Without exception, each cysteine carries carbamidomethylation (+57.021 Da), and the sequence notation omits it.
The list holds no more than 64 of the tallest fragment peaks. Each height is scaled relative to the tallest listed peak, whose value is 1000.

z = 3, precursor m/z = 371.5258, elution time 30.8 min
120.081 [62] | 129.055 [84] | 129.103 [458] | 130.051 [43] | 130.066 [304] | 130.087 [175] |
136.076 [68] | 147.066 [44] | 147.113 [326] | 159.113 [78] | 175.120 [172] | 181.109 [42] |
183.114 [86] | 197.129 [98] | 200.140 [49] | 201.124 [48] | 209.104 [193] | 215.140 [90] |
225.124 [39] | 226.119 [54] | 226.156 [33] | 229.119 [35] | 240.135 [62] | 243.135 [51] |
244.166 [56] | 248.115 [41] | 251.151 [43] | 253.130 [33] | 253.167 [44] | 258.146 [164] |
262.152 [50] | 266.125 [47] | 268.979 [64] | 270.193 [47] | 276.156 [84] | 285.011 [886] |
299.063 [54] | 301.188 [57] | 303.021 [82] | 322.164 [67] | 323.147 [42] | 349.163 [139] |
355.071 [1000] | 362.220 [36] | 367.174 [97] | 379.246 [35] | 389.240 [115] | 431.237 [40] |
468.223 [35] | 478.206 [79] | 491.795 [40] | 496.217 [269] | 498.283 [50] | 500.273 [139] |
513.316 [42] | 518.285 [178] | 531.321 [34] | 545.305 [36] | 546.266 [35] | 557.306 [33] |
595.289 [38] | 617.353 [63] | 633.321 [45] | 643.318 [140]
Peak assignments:
y1 147.113
y2 276.156
y3 389.240
y4 518.285
y5 617.353
b2 209.104
b3 266.125
b4 367.174
b5 496.217
b6 595.289
y1-H2O 129.103
y1-NH3 130.087
y2-H2O 258.146
y4-H2O 500.273
b3-H2O 248.115
b4-H2O 349.163
b5-H2O 478.206
a2 181.109
a5 468.223
Best hit: HAGTEVELEK [99%]
Modifications: none
Chemical formula: C47H77N13O18
Calculated mass: 1111.5510 Da
Bonds covered: 8 of 9
Source protein: E3 ubiquitin-protein ligase RBBP6 (RBBP6, Q7Z6E9)
Location: 1750-1759
Measured neutral mass: 1111.556 Da

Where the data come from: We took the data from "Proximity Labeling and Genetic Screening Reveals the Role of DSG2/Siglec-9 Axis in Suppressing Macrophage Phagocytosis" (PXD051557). The sample derives from Homo sapiens. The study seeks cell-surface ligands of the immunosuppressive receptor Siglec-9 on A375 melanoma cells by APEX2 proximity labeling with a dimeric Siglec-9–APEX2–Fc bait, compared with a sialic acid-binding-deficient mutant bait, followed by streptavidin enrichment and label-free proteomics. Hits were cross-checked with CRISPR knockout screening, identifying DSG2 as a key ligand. Conditions of this sample: strain: A375 melanoma cell line; material: cells; extract: streptavidin enrichment of biotinylated proteins. Proteolytic enzyme: trypsin. Spectra were acquired by HCD fragmentation; the instrument was Q Exactive.